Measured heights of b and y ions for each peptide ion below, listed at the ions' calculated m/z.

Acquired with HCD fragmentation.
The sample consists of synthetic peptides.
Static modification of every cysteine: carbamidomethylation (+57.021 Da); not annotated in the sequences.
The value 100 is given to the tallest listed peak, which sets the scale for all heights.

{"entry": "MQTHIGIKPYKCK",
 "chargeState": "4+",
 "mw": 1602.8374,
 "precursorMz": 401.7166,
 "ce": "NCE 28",
 "ms2": [[497.2811, 100, "y(8)^2"], [695.3545, 84, "y(5)"], [448.9201, 63, "y(11)^3"], [348.1809, 59, "y(5)^2"], [553.8232, 49, "y(9)^2"], [491.6063, 32, "y(12)^3"], [415.2375, 28, "y(10)^3"], [307.1435, 26, "y(2)"], [622.3526, 23, "y(10)^2"], [412.2284, 22, "y(6)^2"], [435.2384, 22, "y(3)"], [147.1128, 18, "y(1)"], [598.3018, 14, "y(4)"], [672.8765, 12, "y(11)^2"], [260.1064, 11, "b(2)"], [498.2129, 10, "b(4)"], [369.5512, 7, "y(9)^3"]]}

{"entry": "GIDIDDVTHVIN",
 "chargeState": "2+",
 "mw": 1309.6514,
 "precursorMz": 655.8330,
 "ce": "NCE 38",
 "ms2": [[286.1397, 100, "b(3)"], [171.1128, 74, "b(2)"], [133.0608, 40, "y(1)"], [482.2722, 18, "y(4)"], [912.4421, 11, "y(8)"], [583.3198, 9, "y(5)"], [966.4527, 8, "b(9)"], [246.1448, 7, "y(2)"], [1065.5211, 7, "b(10)"], [1140.5531, 4, "y(10)"], [1025.5262, 2, "y(9)"], [399.2238, 2, "b(4)"], [682.3882, 2, "y(6)"], [728.3461, 2, "b(7)"], [345.2133, 1, "y(3)"], [829.3938, 1, "b(8)"], [514.2507, 1, "b(5)"], [1178.6052, 1, "b(11)"]]}

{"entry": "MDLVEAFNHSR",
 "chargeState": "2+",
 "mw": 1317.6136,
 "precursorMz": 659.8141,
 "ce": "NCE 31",
 "ms2": [[860.4009, 100, "y(7)"], [360.1588, 53, "b(3)"], [247.0747, 47, "b(2)"], [731.3583, 47, "y(6)"], [959.4694, 35, "y(8)"], [660.3212, 35, "y(5)"], [513.2528, 14, "y(4)"], [536.7803, 11, "y(9)^2"], [480.2383, 10, "y(8)^2"], [1072.5535, 8, "y(9)"], [1187.5803, 7, "y(10)"], [399.2099, 6, "y(3)"], [262.1510, 6, "y(2)"], [430.7041, 6, "y(7)^2"], [594.2938, 5, "y(10)^2"], [459.2272, 5, "b(4)"], [175.1190, 3, "y(1)"], [366.1828, 2, "y(6)^2"], [588.2698, 2, "b(5)"], [1057.4772, 1, "b(9)"], [330.6642, 1, "y(5)^2"]]}

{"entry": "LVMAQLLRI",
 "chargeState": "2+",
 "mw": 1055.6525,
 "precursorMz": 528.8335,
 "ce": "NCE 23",
 "ms2": [[844.5073, 100, "y(7)"], [213.1598, 50, "b(2)"], [713.4669, 28, "y(6)"], [422.7573, 25, "y(7)^2"], [642.4297, 20, "y(5)"], [463.2862, 11, "b(8)^2"], [514.3712, 10, "y(4)"], [288.2030, 9, "y(2)"], [401.2871, 9, "y(3)"], [344.2002, 8, "b(3)"], [943.5757, 6, "y(8)"], [415.2374, 4, "b(4)"], [472.2915, 4, "y(8)^2"], [132.1019, 3, "y(1)"], [656.3800, 3, "b(6)"], [321.7185, 3, "y(5)^2"], [925.5652, 3, "b(8)"], [543.2960, 2, "b(5)"], [769.4641, 2, "b(7)"]]}